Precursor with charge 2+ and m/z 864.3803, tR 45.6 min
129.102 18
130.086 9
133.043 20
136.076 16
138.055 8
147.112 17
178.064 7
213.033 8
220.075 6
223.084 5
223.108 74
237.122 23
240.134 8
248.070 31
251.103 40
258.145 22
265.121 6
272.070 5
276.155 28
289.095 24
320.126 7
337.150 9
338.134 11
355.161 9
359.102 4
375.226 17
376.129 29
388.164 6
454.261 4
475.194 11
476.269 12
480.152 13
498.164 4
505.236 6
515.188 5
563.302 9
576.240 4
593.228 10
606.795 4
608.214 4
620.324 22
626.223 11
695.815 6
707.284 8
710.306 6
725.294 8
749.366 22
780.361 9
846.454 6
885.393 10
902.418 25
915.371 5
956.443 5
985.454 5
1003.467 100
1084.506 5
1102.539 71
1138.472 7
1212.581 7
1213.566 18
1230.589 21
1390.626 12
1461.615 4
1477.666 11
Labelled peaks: {"129.102": "y1-H2O", "130.086": "y1-NH3", "133.043": "imm(C(cam))", "136.076": "imm(Y)", "147.112": "y1", "220.075": "int(SC(cam)-CO)", "223.108": "a2", "248.070": "int(SC(cam))", "251.103": "b2", "258.145": "y2-H2O", "276.155": "y2", "289.095": "int(C(cam)Q)", "320.126": "b3-H2O", "338.134": "b3", "375.226": "y3", "376.129": "int(SC(cam)Q)", "388.164": "int(C(cam)QV)", "475.194": "int(SC(cam)QV)", "476.269": "y4", "480.152": "b4-H2O", "498.164": "b4", "563.302": "y5", "606.795": "y11-H2O++", "608.214": "b5-H2O", "620.324": "y6", "626.223": "b5", "695.815": "y12++", "707.284": "b6-H2O", "725.294": "b6", "749.366": "y7", "885.393": "y8-NH3", "902.418": "y8", "985.454": "y9-H2O", "1003.467": "y9", "1102.539": "y10", "1212.581": "y11-H2O", "1213.566": "y11-NH3", "1230.589": "y11", "1390.626": "y12", "1477.666": "y13"}
Top candidate: SYSC(cam)QVTH(ox)EGSTVEK (prob. 90%)
Modifications: carbamidomethylation on C4 and oxidation on H8; Molecular formula: C70H110N20O29S; Calculated monoisotopic mass: 1726.7468 Da; Precursor mass error: -0.5 ppm; Cleavages seen: 13 of 14; Precursor neutral mass: 1726.746 Da

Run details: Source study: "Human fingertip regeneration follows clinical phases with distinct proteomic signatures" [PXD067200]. Origin (species): Homo sapiens. Sample details: material: wound fluid; clinical group: fingertip amputation wound; treatment: silicone finger cap. Proteins were cut into peptides with trypsin. Spectrometer: Q Exactive HF.